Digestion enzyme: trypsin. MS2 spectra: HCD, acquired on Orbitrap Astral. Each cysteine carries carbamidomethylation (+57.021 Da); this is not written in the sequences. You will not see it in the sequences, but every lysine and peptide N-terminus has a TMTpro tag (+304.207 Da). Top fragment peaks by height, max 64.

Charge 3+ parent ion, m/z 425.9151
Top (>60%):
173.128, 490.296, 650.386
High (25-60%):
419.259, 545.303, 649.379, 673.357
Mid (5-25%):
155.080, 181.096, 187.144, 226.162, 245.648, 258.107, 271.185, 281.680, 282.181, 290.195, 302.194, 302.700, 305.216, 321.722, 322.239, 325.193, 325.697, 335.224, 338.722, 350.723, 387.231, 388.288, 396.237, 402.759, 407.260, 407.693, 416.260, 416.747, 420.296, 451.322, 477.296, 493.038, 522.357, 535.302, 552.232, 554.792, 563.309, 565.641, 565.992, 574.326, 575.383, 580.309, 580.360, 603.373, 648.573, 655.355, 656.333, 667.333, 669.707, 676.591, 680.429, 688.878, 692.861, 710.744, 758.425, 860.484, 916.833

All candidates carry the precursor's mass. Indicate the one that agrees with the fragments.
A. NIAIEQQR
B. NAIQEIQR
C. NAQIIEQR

Answer: B

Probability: 0.98
Fragment matches:
| m/z | ion |
|---|---|
| 416.260 | y3 |
| 545.303 | y4 |
| 673.357 | y5 |
| 419.259 | b1 |
| 490.296 | b2 |
| 603.373 | b3 |
| 860.484 | b5 |
| 655.355 | y5-H2O |
| 656.333 | y5-NH3 |
| 575.383 | a3 |
| 305.216 | intact tag |